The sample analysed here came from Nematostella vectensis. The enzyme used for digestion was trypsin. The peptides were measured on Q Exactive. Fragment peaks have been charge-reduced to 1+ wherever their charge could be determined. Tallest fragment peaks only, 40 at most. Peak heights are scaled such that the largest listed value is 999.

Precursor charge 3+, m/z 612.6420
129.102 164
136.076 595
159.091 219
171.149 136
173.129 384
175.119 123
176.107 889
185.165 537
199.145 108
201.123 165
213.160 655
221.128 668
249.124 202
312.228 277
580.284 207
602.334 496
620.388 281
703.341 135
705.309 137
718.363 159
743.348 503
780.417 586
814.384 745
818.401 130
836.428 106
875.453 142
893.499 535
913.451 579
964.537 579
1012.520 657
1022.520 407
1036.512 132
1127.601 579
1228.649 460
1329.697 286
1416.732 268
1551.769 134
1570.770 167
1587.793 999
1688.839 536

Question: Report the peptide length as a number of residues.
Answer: Peptide length = 16 residues.

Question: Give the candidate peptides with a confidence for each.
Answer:
1. FTGNSTTYALC[Carbamidomethyl]GFLRK	0.99

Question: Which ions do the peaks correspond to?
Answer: 129.10 y1-H2O, 136.08 Imm-Y, 221.13 a2, 249.12 b2, 620.39 y5, 780.42 y6, 893.50 y7, 964.54 y8, 1127.60 y9, 1228.65 y10, 1329.70 y11, 1416.73 y12, 1570.77 y14-NH3, 1587.79 y14, 1688.84 y15

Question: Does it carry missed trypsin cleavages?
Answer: Yes: after R15 (1 in all).

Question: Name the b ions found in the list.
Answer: b2.